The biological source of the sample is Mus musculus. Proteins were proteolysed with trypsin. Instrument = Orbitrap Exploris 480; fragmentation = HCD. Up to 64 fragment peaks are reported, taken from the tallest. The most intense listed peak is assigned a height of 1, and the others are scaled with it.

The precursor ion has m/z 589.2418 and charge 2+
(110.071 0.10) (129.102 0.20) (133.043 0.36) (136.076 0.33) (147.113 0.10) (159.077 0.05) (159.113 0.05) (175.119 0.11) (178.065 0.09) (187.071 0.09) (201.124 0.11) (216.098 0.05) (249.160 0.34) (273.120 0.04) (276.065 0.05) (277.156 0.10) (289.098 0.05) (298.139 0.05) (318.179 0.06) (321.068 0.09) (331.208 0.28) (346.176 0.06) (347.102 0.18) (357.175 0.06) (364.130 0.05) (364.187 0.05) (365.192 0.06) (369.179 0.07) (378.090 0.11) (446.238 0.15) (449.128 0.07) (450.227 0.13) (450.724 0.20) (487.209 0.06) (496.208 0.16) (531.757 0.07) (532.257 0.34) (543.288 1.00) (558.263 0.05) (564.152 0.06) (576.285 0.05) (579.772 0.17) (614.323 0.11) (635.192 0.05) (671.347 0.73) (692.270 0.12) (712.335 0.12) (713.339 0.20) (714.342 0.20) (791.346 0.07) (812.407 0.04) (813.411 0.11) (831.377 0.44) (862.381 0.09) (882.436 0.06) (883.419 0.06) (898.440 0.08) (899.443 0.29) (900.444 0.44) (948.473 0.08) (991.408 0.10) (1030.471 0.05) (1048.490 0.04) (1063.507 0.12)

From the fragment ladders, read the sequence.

A precursor at m/z 589.2418 with charge 2+ means a neutral mass of 1176.469 Da.

The y-ion series, read from the C-terminus, with a start of 19.018 (water plus a proton):
y1 175.119: +156.101 = R
y(n) 331.208: +156.089 = perhaps R, or G + V (order unknown)
y(n) 446.238: +115.030 = possibly D
y(n) 543.288: +97.050 = P
y(n) 614.323: +71.035 = A
y(n) 671.347: +57.024 = G
y(n) 831.377: +160.030 = C(+57.02)
y(n) 991.408: +160.031 = C(+57.02)
Beyond the last y ion, up to the whole peptide (MH+): 186.07 = perhaps W, or A + D, or E + G (order unknown)

Reading the b ions from the N-terminus, with a proton (1.007) as the start:
b(n) 187.071: +186.064 = perhaps W, or A + D, or E + G (order unknown)
b(n) 347.102: +160.031 = C(+57.02)
b(n) 564.152: +217.050 = perhaps C(+57.02) + G (order unknown)
b(n) 635.192: +71.040 = A

That gives (186.064 Da)C(+57.02)C(+57.02)GAP(115.030 Da)(156.089 Da)R; these steps do not settle the rest.

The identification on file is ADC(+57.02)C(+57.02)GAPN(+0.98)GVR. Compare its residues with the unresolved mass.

Gap 186.064 -> AD (186.064)
Gap 115.030 -> N(+0.98) (115.027)
Gap 156.089 -> GV (156.090)
Calculated mass 1176.465 Da; observed 1176.469 Da.

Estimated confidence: secure, 99%
Ion assignments:
m/z 175.119: y1
m/z 331.208: y3
m/z 446.238: y4
m/z 543.288: y5
m/z 614.323: y6
m/z 671.347: y7
m/z 831.377: y8
m/z 991.408: y9
m/z 496.208: y9++
m/z 187.071: b2
m/z 347.102: b3
m/z 564.152: b5
m/z 635.192: b6
m/z 159.077: a2
m/z 289.098: internal-C(+57.02)GA
m/z 369.179: internal-PN(+0.98)GV
m/z 378.090: internal-C(+57.02)C(+57.02)G
m/z 449.128: internal-C(+57.02)C(+57.02)GA
m/z 133.043: Imm-C(cam)